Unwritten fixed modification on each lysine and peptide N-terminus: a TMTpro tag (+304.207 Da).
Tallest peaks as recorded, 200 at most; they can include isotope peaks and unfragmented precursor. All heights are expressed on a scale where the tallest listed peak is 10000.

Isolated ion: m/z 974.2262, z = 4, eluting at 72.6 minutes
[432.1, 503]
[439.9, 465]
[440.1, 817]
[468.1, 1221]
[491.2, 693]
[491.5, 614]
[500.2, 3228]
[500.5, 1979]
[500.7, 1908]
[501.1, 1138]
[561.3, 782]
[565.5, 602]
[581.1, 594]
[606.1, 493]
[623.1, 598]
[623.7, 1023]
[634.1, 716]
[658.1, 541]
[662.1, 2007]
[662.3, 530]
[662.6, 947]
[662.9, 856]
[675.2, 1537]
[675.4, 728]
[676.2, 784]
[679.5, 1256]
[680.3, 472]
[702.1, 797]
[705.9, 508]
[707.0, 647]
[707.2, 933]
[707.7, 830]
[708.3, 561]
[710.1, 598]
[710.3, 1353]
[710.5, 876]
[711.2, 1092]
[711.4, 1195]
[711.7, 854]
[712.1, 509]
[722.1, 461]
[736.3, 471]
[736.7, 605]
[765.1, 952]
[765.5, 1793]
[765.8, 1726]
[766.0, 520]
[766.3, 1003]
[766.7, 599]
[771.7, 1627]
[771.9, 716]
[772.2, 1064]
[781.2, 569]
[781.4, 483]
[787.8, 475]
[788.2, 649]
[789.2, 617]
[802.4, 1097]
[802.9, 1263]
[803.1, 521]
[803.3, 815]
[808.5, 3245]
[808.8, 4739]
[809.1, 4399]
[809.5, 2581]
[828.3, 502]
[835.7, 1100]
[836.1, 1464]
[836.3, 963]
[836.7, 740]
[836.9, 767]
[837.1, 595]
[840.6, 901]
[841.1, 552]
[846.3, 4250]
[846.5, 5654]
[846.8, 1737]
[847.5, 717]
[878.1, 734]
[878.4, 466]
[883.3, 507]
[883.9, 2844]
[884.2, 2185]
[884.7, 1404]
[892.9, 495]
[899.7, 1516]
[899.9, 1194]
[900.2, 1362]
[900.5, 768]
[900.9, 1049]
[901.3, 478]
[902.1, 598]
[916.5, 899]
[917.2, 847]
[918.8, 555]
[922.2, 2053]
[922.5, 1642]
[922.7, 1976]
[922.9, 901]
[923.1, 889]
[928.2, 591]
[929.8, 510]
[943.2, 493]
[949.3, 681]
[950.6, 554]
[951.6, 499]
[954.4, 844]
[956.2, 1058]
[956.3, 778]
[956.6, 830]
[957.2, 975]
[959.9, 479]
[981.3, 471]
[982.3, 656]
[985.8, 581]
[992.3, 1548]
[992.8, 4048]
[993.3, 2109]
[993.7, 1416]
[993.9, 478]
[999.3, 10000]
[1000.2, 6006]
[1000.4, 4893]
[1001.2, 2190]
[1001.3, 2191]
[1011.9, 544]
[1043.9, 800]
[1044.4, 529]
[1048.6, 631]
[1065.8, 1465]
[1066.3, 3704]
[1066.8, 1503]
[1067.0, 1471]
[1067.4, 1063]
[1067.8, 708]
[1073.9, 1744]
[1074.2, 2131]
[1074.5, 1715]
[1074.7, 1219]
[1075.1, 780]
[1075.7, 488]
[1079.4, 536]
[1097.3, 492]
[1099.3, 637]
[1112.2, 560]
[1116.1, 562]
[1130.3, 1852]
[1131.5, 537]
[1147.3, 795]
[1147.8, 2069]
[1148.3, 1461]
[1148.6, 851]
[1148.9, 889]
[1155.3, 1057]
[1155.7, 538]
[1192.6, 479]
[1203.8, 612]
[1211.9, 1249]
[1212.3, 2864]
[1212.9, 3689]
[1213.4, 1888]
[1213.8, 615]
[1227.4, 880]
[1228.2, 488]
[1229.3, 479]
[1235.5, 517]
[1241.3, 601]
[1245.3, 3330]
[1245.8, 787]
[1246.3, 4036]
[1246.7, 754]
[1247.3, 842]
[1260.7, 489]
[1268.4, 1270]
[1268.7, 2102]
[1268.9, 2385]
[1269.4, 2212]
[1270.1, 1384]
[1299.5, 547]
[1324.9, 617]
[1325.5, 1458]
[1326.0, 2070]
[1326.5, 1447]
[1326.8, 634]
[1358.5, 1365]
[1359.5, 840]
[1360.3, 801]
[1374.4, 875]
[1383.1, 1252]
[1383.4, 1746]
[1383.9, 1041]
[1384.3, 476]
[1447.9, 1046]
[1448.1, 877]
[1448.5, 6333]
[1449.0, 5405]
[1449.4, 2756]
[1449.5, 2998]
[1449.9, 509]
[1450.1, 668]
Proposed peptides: {"ADN[Deamidated]NFNKEQQNAFYEILN[Deamidated]MPNLNEEQR": 0.15, "ADNNFN[Deamidated]KEQQNAFYEILN[Deamidated]MPNLNEEQR": 0.15, "ADNN[Deamidated]FNKEQQNAFYEILN[Deamidated]MPNLNEEQR": 0.15, "ADNNFNKEQ[Deamidated]QNAFYEILN[Deamidated]MPNLNEEQR": 0.05}
Measured neutral mass: 3892.876 Da
Ion assignments under the best match: 561.3 -> y4, 675.2 -> y5, 999.3 -> y8, 500.2 -> y8 2+, 1245.3 -> y10, 1358.5 -> y11, 956.2 -> y15 2+, 836.1 -> b9 2+, 900.2 -> b10 2+, 992.8 -> b12 2+, 1066.3 -> b13 2+, 1147.8 -> b14 2+, 1212.3 -> b15 2+, 1268.9 -> b16 2+, 1448.5 -> b19 2+, 1000.2 -> y8 13C, 1359.5 -> y11 13C

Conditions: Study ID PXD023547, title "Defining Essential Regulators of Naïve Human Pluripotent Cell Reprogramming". The sample comes from Homo sapiens. Digestion protease: trypsin. Spectra from Orbitrap Fusion Lumos, fragmentation method CID. Low-resolution MS/MS; allow 0.5 m/z on fragment masses.